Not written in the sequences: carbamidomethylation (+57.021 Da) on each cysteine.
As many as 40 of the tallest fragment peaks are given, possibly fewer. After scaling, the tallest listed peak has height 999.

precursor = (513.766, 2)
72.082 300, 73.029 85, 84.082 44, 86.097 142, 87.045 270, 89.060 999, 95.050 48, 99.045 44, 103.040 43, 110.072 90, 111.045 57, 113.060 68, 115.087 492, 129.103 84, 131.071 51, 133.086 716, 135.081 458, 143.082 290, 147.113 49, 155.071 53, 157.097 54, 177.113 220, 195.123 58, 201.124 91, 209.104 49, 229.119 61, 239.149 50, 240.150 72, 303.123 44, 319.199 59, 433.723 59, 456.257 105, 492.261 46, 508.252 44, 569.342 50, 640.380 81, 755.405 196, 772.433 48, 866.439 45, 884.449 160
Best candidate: [Carbamyl]-VEDALHATK (prob. 85%)
Mods: carbamylation on the N-terminus | Formula: C43H71N13O16 | Calculated monoisotopic mass: 1025.5142 Da | Bonds covered: 7 of 8 | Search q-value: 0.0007 | Protein: Chaperonin GroEL (groEL, A0A0S4KTZ1) | Neutral mass: 1025.517 Da | Residues whose order the peaks leave open: A7-T8
Peak annotations: 115.087 is a1, 72.082 is V immonium, 143.082 is b1, 755.405 is y7, 884.449 is y8, 86.097 is L/I immonium, 456.257 is y4, 110.072 is H immonium, 129.103 is y1-H2O, 640.380 is y6, 433.723 is y8-H2O^2, 319.199 is y3, 569.342 is y5, 147.113 is y1, 866.439 is y8-H2O, 84.082 is K-NH3 immonium

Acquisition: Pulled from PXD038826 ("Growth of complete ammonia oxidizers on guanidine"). Material from Candidatus Nitrospira inopinata was analysed. Enzyme: trypsin. The fragmentation method was HCD, and the measurements were made on Q Exactive HF.